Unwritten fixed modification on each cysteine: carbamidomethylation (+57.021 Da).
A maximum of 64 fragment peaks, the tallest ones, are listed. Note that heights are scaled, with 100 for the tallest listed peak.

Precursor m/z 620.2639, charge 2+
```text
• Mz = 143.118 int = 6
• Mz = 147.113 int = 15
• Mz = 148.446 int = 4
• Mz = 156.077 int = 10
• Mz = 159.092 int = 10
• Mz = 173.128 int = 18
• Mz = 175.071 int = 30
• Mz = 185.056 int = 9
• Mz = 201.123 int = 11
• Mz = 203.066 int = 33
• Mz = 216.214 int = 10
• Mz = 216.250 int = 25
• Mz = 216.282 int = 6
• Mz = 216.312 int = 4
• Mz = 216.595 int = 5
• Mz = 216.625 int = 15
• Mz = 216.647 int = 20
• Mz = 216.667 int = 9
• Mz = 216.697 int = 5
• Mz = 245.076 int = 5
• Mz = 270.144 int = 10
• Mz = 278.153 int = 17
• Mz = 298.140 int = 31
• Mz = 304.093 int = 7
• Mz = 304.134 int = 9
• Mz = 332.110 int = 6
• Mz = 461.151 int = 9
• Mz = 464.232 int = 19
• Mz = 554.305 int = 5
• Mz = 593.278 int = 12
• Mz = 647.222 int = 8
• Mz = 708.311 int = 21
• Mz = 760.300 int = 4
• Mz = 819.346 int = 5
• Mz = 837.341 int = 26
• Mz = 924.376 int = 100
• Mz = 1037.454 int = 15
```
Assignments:
y(1)	147.11
Imm-W	159.09
internal-SL-CO	173.13
a(2)	175.07
b(2)-H2O	185.06
internal-SL	201.12
b(2)	203.07
internal-ED	245.08
y(2)	278.15
b(3)-H2O	298.14
internal-SED	332.11
internal-SEDE	461.15
y(3)	464.23
y(4)	593.28
y(6)	837.34
y(7)	924.38
y(8)	1037.45
Best match: DSLSEDEWMK
Est. probability: 99%
Formula: C52H78N12O21S | Calculated mass: 1238.5125 Da | Bonds covered: 7 of 9 | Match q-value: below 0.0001 | From protein: Secretogranin-2 (SCG2, P20616) | Residues: 102-111 | Organism: Bos taurus

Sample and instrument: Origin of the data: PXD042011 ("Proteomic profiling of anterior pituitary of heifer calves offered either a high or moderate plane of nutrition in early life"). Taxonomy: Bos taurus. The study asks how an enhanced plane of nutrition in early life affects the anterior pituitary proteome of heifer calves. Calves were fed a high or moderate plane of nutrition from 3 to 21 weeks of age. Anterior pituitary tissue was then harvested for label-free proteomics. Conditions of this sample: material: anterior pituitary; time: 21 weeks of age. Proteolysis was carried out with trypsin. Which instrument and fragmentation? Q Exactive HF and HCD.